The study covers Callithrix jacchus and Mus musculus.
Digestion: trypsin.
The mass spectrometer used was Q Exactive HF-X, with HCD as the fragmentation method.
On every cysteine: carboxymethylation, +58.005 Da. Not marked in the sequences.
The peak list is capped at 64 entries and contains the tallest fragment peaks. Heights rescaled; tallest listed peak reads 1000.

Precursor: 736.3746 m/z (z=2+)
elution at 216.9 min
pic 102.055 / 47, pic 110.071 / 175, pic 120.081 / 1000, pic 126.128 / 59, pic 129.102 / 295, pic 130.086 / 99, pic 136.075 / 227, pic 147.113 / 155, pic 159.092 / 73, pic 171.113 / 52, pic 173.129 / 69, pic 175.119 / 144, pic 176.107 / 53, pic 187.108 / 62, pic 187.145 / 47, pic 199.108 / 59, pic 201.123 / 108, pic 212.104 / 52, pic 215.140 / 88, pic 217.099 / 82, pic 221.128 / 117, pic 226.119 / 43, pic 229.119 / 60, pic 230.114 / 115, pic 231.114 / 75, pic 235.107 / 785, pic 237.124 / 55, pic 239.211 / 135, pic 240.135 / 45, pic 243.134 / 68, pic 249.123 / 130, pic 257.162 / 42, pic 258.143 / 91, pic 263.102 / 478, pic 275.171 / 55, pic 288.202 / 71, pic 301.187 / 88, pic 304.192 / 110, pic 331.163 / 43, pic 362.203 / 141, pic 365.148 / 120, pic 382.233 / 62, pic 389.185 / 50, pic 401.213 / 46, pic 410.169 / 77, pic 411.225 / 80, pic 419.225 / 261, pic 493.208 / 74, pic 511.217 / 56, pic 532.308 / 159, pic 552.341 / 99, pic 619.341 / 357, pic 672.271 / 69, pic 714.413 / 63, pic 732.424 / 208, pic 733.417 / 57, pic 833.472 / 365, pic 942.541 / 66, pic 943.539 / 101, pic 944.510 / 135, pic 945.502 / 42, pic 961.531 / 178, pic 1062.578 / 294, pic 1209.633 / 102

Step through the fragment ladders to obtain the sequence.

The precursor has m/z 736.3746 and charge 2+, which gives a neutral mass of 1470.735 Da.

Stepping through the y ions from the C-terminus, beginning from water plus a proton (19.018):
y1 147.113: +128.095 = K
y2 275.171: +128.058 = Q
y3 362.203: +87.032 = S
y4 419.225: +57.022 = G
y5 532.308: +113.083 = L/I
y6 619.341: +87.033 = S
y7 732.424: +113.083 = L/I
y8 833.472: +101.048 = T
y9 961.531: +128.059 = Q
y10 1062.578: +101.047 = T
End of the y ladder to MH+: 409.16 = a gap, not read here

b ions in order from the N-terminus, measured from a proton (1.007):
b2 263.102: +262.095 = a gap, perhaps D + F, or M + M
b3 410.169: +147.067 = F
b4 511.217: +101.048 = T

The steps fix <gap 262.095>FTQTLSLGSQK, where a mass stands for residues that they leave open. Mass does not tell L from I, so L stands for either.

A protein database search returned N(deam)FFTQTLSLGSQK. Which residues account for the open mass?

262.095: N(deam)F, 262.095 by calculation
Total: 1470.735 Da calculated, 1470.735 Da from the precursor.

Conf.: 0.98
Peak labels: y1 at 147.113; y2 at 275.171; y3 at 362.203; y4 at 419.225; y5 at 532.308; y6 at 619.341; y7 at 732.424; y8 at 833.472; y9 at 961.531; y10 at 1062.578; b2 at 263.102; b3 at 410.169; b4 at 511.217; y1-18 at 129.102; y1-17 at 130.086; y2-18 at 257.162; y2-17 at 258.143; y4-18 at 401.213; y7-18 at 714.413; y9-17 at 944.510; b4-18 at 493.208; a2 at 235.107; LG internal at 171.113; LS-28 internal at 173.129; TL-28 internal at 187.145; LS internal at 201.123; TQ-18 internal at 212.104; TL internal at 215.140; FT-28 internal at 221.128; TQ internal at 230.114; FT-18 internal at 231.114; FT internal at 249.123; TQT internal at 331.163; imm(F) at 120.081